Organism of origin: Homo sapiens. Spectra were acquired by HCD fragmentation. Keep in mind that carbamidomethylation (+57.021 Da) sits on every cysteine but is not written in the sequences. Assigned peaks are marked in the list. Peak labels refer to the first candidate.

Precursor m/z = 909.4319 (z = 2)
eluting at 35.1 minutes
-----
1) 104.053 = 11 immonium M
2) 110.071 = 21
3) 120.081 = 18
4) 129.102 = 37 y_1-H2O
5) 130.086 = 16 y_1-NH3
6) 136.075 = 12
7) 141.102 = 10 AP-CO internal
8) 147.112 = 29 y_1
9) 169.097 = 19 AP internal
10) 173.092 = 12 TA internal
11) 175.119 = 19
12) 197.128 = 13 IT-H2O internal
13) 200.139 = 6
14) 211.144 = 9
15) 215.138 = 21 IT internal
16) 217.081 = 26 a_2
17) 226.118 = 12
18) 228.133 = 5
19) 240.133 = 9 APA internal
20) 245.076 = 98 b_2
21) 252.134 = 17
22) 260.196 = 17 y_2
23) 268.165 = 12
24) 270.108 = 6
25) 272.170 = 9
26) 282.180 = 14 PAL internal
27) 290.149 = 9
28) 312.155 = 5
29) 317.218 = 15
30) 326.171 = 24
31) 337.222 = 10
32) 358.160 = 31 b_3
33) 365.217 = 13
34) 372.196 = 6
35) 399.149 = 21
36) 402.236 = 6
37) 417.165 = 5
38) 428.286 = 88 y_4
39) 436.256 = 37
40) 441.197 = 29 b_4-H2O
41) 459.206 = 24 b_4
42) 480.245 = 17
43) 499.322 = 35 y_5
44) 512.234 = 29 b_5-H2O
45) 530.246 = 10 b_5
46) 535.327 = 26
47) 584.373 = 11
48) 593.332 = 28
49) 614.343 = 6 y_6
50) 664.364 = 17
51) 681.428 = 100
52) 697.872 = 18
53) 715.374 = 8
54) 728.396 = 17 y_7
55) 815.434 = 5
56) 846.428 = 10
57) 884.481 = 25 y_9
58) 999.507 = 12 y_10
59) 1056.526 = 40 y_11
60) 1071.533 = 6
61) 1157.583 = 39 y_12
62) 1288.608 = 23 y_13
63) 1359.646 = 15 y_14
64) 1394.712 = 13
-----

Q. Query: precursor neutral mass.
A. The calculation (m/z − 1.00728) × 2 returns 1816.849 Da.

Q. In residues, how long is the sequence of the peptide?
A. It has 18 residues.

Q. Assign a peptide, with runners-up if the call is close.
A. N(deam)EITAMTGDGVNDAPALK
Estimated probability: 99%
Next best: none